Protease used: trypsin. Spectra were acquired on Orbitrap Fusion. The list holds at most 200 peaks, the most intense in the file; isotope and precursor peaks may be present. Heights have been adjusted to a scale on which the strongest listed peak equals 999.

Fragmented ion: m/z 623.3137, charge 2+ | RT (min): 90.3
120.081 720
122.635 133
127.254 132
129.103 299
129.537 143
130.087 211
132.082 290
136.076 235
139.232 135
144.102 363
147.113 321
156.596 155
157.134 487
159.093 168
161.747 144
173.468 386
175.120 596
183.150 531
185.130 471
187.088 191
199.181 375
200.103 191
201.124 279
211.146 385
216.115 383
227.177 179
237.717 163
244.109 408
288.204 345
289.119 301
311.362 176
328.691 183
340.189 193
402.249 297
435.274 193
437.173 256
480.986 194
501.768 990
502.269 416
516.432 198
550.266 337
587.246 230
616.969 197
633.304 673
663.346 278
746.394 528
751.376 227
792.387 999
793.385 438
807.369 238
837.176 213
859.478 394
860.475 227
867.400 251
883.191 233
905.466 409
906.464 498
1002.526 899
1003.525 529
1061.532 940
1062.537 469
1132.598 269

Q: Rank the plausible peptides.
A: GWPLELLC(+58.01)EK [0.90] / GWPLELIC(+58.01)EK [0.05]
Mass alone cannot separate the I and L versions.

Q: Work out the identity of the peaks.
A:
* 792.387 = y6
* 501.768 = y8++
* 1002.526 = y8
* 1003.525 = y8 M+1
* 793.385 = y6 M+1
* 502.269 = y8++ M+1
* 905.466 = y7
* 244.109 = b2
* 216.115 = a2
* 550.266 = y4
* 147.113 = y1
* 129.103 = y1-H2O
* 663.346 = y5
* 437.173 = y3
* 130.087 = y1-NH3
* 340.189 = PLE internal
* 159.093 = immonium W